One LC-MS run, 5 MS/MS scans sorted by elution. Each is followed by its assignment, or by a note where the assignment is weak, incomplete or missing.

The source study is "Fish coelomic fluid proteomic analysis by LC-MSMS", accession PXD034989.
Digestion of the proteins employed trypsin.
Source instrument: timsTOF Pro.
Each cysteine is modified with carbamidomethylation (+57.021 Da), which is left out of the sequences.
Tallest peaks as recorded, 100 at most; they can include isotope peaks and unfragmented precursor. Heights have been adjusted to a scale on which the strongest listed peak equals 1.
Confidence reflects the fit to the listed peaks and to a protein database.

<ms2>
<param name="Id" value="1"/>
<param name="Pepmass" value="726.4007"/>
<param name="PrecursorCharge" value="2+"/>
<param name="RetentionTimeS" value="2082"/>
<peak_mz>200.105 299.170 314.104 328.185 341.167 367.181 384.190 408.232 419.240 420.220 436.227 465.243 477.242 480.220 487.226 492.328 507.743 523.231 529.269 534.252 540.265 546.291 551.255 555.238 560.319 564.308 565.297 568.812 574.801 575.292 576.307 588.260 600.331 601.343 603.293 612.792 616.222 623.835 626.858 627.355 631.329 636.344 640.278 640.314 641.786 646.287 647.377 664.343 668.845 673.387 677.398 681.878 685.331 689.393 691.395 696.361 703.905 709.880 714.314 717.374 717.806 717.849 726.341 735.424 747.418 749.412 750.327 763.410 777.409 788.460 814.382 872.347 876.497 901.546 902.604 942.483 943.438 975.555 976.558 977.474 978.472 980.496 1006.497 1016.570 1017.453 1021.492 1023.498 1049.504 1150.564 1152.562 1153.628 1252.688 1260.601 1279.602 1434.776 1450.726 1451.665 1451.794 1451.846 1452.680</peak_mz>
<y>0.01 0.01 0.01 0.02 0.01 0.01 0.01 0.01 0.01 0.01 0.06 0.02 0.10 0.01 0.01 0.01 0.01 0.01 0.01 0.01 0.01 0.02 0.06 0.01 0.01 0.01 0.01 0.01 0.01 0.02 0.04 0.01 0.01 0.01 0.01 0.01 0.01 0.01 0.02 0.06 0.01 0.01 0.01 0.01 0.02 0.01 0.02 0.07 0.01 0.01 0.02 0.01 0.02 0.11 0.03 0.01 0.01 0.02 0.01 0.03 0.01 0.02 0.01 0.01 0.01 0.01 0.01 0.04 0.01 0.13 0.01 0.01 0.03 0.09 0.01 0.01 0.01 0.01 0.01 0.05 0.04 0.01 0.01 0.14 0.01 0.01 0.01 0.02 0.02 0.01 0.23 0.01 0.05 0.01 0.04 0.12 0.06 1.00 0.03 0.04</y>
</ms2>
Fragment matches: {"200.105": "b2", "299.170": "b3", "328.185": "internal-DIV", "408.232": "a4", "420.220": "y4", "436.227": "b4", "465.243": "internal-VHDI", "477.242": "y5", "480.220": "internal-QVHD", "551.255": "b5", "568.812": "y11-NH3++", "576.307": "y6", "626.858": "y12++", "636.344": "a6", "664.343": "b6", "681.878": "y13-H2O++", "689.393": "y7", "763.410": "b7", "788.460": "y8", "876.497": "b8", "901.546": "y9", "975.555": "b9", "976.558": "b9 M+1", "1016.570": "y10", "1153.628": "y11", "1252.688": "y12", "1451.794": "precursor"}
First choice: AQVHDIVLVGGSTR
Chance of being right: 0.98

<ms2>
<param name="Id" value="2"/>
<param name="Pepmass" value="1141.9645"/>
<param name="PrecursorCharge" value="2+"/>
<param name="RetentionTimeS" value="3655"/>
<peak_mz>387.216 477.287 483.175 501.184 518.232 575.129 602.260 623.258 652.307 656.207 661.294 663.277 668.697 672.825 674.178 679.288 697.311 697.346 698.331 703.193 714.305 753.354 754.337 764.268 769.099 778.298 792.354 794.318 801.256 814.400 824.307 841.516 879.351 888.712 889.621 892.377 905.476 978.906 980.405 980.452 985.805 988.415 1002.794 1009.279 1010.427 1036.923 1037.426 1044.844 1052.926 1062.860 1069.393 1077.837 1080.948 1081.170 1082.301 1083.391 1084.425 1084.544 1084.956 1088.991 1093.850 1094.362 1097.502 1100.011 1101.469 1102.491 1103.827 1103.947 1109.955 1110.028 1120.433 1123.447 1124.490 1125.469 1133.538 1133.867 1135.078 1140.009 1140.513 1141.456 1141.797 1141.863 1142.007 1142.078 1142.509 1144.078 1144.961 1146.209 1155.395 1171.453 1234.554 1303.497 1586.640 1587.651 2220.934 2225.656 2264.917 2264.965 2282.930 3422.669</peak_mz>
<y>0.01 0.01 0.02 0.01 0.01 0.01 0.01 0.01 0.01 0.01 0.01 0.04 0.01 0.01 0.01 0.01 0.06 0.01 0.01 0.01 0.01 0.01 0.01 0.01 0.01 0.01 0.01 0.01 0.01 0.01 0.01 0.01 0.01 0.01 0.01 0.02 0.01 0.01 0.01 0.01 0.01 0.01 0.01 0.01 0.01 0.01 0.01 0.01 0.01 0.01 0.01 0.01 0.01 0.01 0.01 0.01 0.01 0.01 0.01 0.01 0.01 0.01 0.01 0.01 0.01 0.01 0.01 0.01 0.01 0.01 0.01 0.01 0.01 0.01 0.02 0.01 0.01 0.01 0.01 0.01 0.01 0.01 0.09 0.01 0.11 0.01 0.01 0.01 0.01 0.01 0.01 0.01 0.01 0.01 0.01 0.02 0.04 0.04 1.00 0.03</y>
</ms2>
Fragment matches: {"483.175": "b5-H2O", "663.277": "y5", "697.311": "b7", "714.305": "y6-CH4SO", "778.298": "y6", "879.351": "y7", "978.906": "y16++", "980.405": "y8", "980.452": "b9", "1084.956": "y18++", "1123.447": "b10-NH3", "1125.469": "y9-H2O", "1303.497": "y10", "1586.640": "y12", "1587.651": "y12 M+1", "2282.930": "precursor"}
First choice: NPDSSPVPWCYTTDPDM(ox)ER
Chance of being right: 0.60

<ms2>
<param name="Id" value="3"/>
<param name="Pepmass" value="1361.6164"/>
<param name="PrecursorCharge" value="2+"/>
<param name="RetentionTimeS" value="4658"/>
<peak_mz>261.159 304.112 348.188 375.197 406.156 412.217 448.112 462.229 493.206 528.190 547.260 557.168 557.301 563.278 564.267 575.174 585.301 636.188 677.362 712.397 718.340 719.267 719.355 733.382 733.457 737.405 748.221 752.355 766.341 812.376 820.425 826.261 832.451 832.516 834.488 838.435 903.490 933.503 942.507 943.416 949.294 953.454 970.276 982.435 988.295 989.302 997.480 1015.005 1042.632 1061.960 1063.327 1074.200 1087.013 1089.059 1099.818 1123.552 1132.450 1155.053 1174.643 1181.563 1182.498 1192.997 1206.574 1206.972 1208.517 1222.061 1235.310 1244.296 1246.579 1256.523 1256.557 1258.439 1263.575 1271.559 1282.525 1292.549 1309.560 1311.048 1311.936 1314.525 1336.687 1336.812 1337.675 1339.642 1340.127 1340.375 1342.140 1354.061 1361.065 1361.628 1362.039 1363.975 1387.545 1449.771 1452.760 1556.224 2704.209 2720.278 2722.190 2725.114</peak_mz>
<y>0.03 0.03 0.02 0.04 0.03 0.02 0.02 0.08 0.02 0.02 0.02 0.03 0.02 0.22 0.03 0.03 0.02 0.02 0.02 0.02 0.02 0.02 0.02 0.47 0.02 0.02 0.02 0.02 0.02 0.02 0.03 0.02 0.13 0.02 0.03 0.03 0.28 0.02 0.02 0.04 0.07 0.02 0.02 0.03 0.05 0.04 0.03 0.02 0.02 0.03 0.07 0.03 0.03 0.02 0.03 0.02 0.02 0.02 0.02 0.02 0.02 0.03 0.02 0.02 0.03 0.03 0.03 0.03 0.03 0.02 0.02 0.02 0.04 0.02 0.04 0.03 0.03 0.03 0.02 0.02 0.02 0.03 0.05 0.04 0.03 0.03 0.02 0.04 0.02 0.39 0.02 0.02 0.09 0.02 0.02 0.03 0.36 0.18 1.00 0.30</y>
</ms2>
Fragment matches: {"261.159": "y3", "304.112": "internal-SDT", "375.197": "y4", "448.112": "internal-CDGD", "462.229": "y5", "557.168": "b5-H2O", "563.278": "y6", "575.174": "b5", "733.382": "y8", "832.451": "y9", "903.490": "y10", "949.294": "b9", "988.295": "b10-H2O", "989.302": "b10-H2O M+1", "1063.327": "b11", "1336.687": "y14", "1449.771": "y15"}
First choice: (pyro)-QSDTCDGDSGGPLLYNGVAVGITSNGGK
Chance of being right: 0.90

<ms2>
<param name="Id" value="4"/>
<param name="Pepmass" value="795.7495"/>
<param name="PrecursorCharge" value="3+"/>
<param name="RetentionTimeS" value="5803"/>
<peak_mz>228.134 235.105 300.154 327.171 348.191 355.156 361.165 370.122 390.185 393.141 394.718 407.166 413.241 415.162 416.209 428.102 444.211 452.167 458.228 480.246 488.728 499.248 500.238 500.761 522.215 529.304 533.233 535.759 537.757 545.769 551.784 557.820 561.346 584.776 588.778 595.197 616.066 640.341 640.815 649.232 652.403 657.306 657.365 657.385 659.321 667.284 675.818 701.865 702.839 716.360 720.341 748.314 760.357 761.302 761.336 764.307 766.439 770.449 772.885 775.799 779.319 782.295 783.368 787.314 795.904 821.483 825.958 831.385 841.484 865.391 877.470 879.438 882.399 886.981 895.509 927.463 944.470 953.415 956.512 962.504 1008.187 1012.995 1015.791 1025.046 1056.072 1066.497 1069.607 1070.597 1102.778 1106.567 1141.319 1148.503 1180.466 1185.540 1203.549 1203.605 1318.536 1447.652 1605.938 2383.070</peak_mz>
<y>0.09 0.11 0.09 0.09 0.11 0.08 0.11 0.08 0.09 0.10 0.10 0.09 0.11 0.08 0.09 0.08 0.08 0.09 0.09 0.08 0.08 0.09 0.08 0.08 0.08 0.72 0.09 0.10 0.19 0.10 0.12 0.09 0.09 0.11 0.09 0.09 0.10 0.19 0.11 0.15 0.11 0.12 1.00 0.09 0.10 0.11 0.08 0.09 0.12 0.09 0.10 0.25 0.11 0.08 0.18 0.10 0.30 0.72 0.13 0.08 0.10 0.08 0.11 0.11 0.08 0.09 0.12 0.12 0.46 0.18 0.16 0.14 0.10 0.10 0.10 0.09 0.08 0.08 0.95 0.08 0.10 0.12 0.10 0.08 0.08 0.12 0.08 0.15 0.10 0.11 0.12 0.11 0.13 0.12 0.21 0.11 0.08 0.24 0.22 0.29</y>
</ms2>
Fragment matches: {"300.154": "internal-IDA", "355.156": "b4-H2O", "416.209": "a5", "444.211": "b5", "529.304": "y5", "640.341": "y6-NH3", "657.365": "y6", "761.302": "b8-H2O", "770.449": "y7", "779.319": "b8", "841.484": "y8", "877.470": "y16++", "956.512": "y9", "962.504": "y18-H2O++", "1185.540": "b12-H2O", "1203.549": "b12"}
First choice: DGSIATSM(ox)PVLDLIDAIQPGSIR
Chance of being right: 0.85
Competing matches: DGSISTSMPVLDLIDAIQPGSIR, 0.05
The evidence is split between these peptides.

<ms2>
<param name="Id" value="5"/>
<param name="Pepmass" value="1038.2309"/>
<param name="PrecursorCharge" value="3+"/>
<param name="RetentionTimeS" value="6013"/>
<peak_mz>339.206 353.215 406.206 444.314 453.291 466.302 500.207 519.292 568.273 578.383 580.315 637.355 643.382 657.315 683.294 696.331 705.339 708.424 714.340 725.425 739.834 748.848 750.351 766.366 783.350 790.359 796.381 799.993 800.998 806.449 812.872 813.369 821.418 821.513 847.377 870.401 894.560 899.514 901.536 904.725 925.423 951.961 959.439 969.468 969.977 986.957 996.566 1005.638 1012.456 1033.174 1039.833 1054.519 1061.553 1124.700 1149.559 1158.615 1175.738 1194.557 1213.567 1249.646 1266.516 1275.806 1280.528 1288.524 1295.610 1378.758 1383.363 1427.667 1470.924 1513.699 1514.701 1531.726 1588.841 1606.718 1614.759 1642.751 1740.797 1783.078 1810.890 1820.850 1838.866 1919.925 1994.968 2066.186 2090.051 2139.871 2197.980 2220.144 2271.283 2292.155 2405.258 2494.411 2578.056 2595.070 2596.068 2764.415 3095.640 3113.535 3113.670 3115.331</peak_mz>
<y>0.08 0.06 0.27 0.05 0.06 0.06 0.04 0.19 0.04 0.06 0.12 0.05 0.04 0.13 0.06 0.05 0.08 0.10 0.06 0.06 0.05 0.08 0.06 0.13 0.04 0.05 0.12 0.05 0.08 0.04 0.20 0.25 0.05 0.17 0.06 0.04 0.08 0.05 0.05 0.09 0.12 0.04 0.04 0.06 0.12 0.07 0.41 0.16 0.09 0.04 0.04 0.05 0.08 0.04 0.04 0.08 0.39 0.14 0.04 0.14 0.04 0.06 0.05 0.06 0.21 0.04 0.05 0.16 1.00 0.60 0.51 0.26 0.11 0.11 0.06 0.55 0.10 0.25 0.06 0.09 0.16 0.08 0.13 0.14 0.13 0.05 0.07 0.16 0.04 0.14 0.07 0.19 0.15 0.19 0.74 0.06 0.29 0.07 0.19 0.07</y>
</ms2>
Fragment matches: {"353.215": "internal-PVVG", "444.314": "y4", "466.302": "internal-PVVGL", "568.273": "b5", "657.315": "b12++", "683.294": "b6", "705.339": "b13-H2O++", "708.424": "y6", "714.340": "b13++", "748.848": "b14-H2O++", "796.381": "b7", "799.993": "y15++", "812.872": "b15-H2O++", "813.369": "b15-NH3++", "821.513": "y7", "870.401": "b16++", "925.423": "b8", "969.468": "b18++", "969.977": "b18++ M+1", "1005.638": "y9", "1012.456": "b9", "1054.519": "b20++", "1175.738": "y11", "1194.557": "b11-H2O", "1295.610": "b12-H2O", "1427.667": "b13", "1470.924": "y14", "1614.759": "a15", "1642.751": "b15", "1820.850": "b17-H2O", "1838.866": "b17", "1919.925": "b18-H2O", "1994.968": "b19", "2090.051": "b20-H2O", "2292.155": "b22", "2405.258": "b23", "2764.415": "b26-H2O"}
First choice: TDLHTDIESSLTNSQPVVGLLALYTLALK
Chance of being right: 0.99